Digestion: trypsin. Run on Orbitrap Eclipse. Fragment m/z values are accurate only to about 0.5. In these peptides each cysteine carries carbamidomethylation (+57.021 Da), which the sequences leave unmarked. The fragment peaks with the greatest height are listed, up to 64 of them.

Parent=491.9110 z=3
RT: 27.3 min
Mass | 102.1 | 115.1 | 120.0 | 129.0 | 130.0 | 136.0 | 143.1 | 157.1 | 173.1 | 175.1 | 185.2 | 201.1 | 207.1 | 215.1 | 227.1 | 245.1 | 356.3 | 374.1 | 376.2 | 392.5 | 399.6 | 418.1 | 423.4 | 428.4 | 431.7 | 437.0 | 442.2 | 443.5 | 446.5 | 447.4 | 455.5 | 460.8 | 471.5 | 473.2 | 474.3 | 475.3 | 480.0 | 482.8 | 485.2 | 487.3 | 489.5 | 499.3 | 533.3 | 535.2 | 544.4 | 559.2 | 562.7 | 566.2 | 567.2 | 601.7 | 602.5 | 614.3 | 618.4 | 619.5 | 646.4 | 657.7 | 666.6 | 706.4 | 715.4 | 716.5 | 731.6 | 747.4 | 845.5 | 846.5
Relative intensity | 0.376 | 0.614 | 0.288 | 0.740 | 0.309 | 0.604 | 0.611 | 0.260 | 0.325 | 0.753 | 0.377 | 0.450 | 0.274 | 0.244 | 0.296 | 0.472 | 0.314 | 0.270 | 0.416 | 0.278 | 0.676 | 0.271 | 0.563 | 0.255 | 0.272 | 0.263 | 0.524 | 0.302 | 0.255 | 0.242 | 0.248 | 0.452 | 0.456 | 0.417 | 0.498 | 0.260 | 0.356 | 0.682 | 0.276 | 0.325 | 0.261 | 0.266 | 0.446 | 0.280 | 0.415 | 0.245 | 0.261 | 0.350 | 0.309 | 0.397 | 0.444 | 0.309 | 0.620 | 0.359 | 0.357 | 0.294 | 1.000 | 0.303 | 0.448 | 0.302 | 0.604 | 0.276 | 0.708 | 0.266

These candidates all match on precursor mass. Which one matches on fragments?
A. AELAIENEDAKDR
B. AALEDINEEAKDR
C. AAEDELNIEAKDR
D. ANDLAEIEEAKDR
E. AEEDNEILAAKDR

C - AAEDELNIEAKDR. Number of matched b and y ions: 5 for A, 10 for B, 13 for C, 9 for D and 6 for E.

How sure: confident, 99%
Annotated peaks: {"175.1": "y1", "418.1": "y3", "489.5": "y4", "618.4": "y5", "731.6": "y6", "845.5": "y7", "423.4": "y7(2+)", "480.0": "y8(2+)", "544.4": "y9(2+)", "666.6": "y11(2+)", "143.1": "b2", "157.1": "y1-18", "115.1": "a2", "846.5": "y7 M+1"}